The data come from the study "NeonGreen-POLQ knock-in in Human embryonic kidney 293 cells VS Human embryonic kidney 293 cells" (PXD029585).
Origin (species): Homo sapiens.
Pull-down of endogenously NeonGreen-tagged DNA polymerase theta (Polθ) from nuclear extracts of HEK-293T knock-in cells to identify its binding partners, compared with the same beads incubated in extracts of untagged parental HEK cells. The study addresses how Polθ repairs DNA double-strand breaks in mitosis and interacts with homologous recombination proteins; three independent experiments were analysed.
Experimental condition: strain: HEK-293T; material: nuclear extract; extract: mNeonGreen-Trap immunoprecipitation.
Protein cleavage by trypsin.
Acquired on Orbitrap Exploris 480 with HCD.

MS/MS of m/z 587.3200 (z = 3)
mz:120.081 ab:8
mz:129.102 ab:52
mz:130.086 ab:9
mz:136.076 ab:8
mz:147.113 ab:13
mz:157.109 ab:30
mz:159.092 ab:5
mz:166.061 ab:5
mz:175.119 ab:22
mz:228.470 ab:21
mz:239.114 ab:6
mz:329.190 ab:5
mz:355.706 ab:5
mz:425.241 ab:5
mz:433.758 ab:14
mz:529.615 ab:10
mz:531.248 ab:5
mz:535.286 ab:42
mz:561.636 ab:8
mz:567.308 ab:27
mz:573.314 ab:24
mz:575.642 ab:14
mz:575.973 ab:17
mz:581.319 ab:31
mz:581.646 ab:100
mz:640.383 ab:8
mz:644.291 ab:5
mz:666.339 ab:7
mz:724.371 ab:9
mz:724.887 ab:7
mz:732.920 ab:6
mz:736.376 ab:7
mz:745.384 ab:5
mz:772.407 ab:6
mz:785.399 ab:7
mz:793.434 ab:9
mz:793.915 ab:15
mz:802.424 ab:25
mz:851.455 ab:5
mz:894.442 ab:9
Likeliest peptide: RPPWEVEGARPRPGR
Certainty: high
Modifications: none
Monoisotopic mass: 1758.9390 Da
Precursor mass error: -0.5 ppm
Share of listed intensity explained: 53%
Bond coverage: 5 of 14
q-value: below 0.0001
Protein: Transcriptional repressor NF-X1 (NFX1, Q12986)
Species: Homo sapiens
Observed mass: 1758.938 Da
Order not fixed by the main ion series: P2-E5, V6-E7, G8-R12, P13-G14
Annotated peaks: 175.119 = y1 | 329.190 = y3 | 433.758 = y8 2+ | 802.424 = y14 2+ | 535.286 = y14 3+ | 666.339 = b5 | 894.442 = b7 | 793.434 = b14 2+ | 157.109 = y1-H2O | 425.241 = y8-NH3 2+ | 745.384 = y13-NH3 2+ | 793.915 = y14-NH3 2+ | 581.319 = p-H2O 3+ | 581.646 = p-NH3 3+ | 159.092 = immonium W